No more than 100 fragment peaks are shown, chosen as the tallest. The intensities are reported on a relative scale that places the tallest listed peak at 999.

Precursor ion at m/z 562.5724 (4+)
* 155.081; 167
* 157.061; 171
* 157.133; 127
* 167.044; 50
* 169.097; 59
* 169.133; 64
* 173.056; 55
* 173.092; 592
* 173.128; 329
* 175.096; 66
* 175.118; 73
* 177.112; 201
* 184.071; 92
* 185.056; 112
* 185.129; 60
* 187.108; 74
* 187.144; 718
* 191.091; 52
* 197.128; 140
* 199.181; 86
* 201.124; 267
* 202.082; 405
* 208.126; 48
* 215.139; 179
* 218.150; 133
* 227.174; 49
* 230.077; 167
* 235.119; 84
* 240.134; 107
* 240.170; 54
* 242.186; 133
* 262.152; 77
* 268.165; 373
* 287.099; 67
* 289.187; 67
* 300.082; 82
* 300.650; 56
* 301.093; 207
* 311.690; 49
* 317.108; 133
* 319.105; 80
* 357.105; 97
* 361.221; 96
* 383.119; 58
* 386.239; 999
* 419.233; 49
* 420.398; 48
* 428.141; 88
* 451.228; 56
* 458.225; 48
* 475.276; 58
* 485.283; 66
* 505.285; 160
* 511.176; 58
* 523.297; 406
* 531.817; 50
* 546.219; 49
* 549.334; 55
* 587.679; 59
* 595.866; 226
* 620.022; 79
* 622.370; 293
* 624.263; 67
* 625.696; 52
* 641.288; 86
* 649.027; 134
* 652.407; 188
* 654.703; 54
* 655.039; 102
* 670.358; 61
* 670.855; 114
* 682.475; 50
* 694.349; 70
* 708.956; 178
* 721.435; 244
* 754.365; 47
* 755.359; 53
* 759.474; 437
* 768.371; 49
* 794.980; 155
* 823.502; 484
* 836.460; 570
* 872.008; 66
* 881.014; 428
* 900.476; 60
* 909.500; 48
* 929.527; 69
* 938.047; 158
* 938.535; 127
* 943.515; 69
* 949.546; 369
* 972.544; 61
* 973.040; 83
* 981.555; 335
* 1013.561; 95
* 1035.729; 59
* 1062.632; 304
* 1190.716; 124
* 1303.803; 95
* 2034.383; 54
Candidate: ATISNDGATILKLLDVVHPAAK - secure, 99%
PTMs: none
Calculated mass: 2246.2634 Da
Protein's organism: Homo sapiens
Measured neutral mass: 2246.260 Da
Identified fragments: y2 (218.150); y3 (289.187); y4 (386.239); y5 (523.297); y5++ (262.152); y6 (622.370); y6++ (311.690); y6+++ (208.126); y7 (721.435); y7++ (361.221); y8 (836.460); y9 (949.546); y9++ (475.276); y10 (1062.632); y10++ (531.817); y11 (1190.716); y11++ (595.866); y12 (1303.803); y12++ (652.407); y13++ (708.956); y14++ (759.474); y16++ (823.502); y16+++ (549.334); y17++ (881.014); y17+++ (587.679); y18+++ (625.696); y19++ (981.555); y19+++ (654.703); b2 (173.092); y2-NH3 (201.124); y17-H2O++ (872.008); y18-NH3++ (929.527); y19-H2O++ (972.544); y19-NH3++ (973.040); b2-H2O (155.081); b3-H2O (268.165); b7-H2O (641.288); internal PA (169.097); internal DG (173.056); internal SN-H2O (184.071); internal TI-CO (187.144); internal TI-H2O (197.128); internal IL-CO (199.181); internal SN (202.082); internal TI (215.139); internal IL (227.174); internal ND (230.077); internal HP (235.119); internal PAA (240.134); internal LK (242.186); internal NDG (287.099); internal SND (317.108); internal DVVH (451.228); y19+++ M+1 (655.039)

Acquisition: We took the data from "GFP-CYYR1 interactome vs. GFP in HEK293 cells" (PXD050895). The sample comes from Homo sapiens. Recorded for this sample: strain: HEK293; material: cell lysate; extract: GFP-Trap affinity pull-down. The protease used was trypsin. Spectra from Q Exactive HF-X, fragmentation method HCD.